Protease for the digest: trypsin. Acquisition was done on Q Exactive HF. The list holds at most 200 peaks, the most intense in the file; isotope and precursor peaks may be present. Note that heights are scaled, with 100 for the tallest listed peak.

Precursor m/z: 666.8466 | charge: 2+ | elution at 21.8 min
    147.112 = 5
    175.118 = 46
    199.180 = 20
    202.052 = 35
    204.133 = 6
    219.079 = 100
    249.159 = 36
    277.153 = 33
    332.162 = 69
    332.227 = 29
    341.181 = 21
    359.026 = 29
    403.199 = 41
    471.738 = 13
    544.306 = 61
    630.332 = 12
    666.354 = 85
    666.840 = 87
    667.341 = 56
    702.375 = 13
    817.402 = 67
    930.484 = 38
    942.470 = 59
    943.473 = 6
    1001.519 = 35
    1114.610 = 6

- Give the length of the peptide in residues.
  13 residues long.

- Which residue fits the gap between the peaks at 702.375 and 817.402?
  A residue mass of 115.027, that of aspartate (D), matches the observed gap of 115.027.

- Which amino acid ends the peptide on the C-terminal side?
  K (lysine).

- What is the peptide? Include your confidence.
  AM(+15.99)IALDGTPN(+0.98)KGK
Probability: 98%
Close rivals: none found

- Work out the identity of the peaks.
  147.112: y1 +K; 204.133: y2 +G; 332.227: y3 +K; 544.306: y5 +PN(+0.98); 702.375: y7 +GT; 817.402: y8 +D; 930.484: y9 +L; 1001.519: y10 +A; 1114.610: y11 +I; 219.079: b2 +AM(+15.99); 332.162: b3 +I; 403.199: b4 +A; 666.840: prec++; 341.181: internal-PN(+0.98)K; 667.341: prec++ isotope